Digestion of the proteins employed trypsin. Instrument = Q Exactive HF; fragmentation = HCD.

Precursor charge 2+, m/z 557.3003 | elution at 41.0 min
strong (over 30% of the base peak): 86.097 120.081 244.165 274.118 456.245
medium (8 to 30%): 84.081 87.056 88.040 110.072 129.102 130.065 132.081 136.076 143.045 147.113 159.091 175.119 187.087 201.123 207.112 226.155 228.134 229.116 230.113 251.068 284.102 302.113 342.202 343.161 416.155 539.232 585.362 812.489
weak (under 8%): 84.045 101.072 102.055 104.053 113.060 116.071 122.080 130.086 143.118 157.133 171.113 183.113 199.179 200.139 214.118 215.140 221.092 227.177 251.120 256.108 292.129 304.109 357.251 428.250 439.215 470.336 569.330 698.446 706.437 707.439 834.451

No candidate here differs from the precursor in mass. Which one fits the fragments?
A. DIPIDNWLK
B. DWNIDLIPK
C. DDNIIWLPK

(B)
b and y ions matched: 2 for A, 9 for B and 3 for C.

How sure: very high
Annotation:
  84.081 imm K-NH3
  86.097 imm L/I
  87.056 imm N
  88.040 a1
  129.102 y1-H2O
  130.086 y1-NH3
  147.113 y1
  159.091 imm W
  199.179 int. LI-CO
  200.139 int. NI-CO
  201.123 int. ID-CO
  226.155 y2-H2O
  227.177 int. LI
  228.134 int. NI
  229.116 int. ID
  244.165 y2
  274.118 a2
  284.102 b2-H2O
  302.113 b2
  342.202 int. IDL
  343.161 int. NID
  357.251 y3
  416.155 b3
  456.245 int. NIDL
  470.336 y4
  585.362 y5
  698.446 y6
  812.489 y7